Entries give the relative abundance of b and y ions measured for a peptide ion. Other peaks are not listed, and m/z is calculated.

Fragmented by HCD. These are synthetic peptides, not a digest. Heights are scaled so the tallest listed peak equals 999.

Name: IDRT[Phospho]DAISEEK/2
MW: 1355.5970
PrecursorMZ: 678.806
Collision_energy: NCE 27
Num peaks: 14
147.1128 779 y1
276.1554 999 y2
405.1980 180 y3
492.2300 709 y4
564.7502 769 y9^2+
605.3141 210 y5
622.2637 170 y10^2+
676.3512 470 y6
681.2604 320 b5
752.2975 340 b6
791.3781 210 y7
865.3815 709 b7
1081.4562 519 b9
1210.4988 559 b10

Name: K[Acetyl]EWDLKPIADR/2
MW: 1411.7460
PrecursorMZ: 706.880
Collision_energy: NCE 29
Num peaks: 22
175.1190 250 y1
290.1459 30 y2
300.1554 480 b2
361.1830 70 y3
406.7531 10 y7^2+
464.2665 40 y8^2+
474.2671 30 y4
486.2347 160 b3
557.3062 549 y9^2+
571.3198 999 y5
601.2617 360 b4
621.8275 140 y10^2+
699.4148 360 y6
714.3457 150 b5
812.4988 400 y7
842.4407 40 b6
927.5258 320 y8
939.4935 10 b7
1052.5775 20 b8
1113.6051 470 y9
1238.6416 70 b10
1242.6477 90 y10

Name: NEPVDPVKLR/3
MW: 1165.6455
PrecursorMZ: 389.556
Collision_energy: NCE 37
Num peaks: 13
175.1190 270 y1
244.0928 40 b2
258.1868 10 y4^2+
288.2030 150 y2
306.7132 549 y5^2+
364.2267 90 y6^2+
413.7609 30 y7^2+
416.2980 430 y3
462.2873 30 y8^2+
515.3664 240 y4
612.4191 999 y5
727.4461 150 y6
826.5145 50 y7

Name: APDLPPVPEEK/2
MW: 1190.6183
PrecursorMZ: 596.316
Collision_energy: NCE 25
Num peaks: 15
147.1128 10 y1
169.0972 40 b2
276.1554 30 y2
284.1241 240 b3
397.2082 420 b4
398.2160 140 y7^2+
494.2609 40 b5
502.2508 150 y4
560.7979 190 y10^2+
690.3821 70 b7
698.3719 100 y6
795.4247 999 y7
908.5088 50 y8
916.4775 20 b9
1023.5357 90 y9

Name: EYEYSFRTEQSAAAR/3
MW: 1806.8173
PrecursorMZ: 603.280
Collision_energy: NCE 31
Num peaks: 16
175.1190 60 y1
246.1561 10 y2
293.1132 90 b2
317.1932 50 y3
388.2303 50 y4
422.1558 20 b3
475.2623 140 y5
495.2598 100 y9^2+
568.7940 310 y10^2+
603.3209 290 y6
612.3100 999 y11^2+
693.8417 969 y12^2+
732.3635 30 y7
758.3630 709 y13^2+
833.4112 60 y8
839.8947 50 y14^2+